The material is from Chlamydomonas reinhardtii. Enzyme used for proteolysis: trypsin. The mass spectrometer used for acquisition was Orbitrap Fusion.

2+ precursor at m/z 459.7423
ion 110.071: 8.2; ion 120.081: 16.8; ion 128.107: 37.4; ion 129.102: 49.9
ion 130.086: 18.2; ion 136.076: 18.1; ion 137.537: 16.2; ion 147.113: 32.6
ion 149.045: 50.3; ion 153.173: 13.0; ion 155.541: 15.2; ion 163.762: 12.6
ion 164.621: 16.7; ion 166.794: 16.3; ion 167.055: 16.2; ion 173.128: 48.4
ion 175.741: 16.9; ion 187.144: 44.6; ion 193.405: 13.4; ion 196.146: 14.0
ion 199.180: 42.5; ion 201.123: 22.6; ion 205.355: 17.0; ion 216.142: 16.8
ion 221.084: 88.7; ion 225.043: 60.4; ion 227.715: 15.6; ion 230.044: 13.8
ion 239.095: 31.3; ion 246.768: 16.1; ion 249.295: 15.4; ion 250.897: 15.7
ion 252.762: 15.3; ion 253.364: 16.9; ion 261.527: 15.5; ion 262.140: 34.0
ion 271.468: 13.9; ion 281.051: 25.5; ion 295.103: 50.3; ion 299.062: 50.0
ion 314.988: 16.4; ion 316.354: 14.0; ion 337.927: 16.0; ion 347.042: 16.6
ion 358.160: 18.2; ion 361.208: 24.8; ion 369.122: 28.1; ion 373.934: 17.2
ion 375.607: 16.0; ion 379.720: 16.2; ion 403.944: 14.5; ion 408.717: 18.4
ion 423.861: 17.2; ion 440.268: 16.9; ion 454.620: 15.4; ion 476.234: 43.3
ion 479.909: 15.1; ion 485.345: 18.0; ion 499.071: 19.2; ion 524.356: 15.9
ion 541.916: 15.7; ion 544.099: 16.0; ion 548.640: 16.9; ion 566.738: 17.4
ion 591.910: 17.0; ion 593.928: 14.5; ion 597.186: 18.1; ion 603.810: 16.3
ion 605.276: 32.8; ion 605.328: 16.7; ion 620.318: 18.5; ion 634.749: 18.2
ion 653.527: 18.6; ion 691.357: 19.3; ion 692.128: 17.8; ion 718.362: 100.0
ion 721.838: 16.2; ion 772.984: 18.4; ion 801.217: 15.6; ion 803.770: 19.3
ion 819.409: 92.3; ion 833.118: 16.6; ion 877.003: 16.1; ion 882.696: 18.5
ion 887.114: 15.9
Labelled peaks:
* 129.10 = y(1)-H2O
* 130.09 = y(1)-NH3
* 147.11 = y(1)
* 173.13 = a(2)
* 201.12 = b(2)
* 262.14 = y(2)
* 358.16 = LED internal
* 361.21 = y(3)
* 476.23 = y(4)
* 605.28 = y(5)
* 718.36 = y(6)
* 819.41 = y(7)
Best hit: VTLEDVDK (almost certain, 99%)
Monoisotopic mass: 917.4706 Da | Precursor error: -0.6 ppm | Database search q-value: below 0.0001 | Species: Chlamydomonas reinhardtii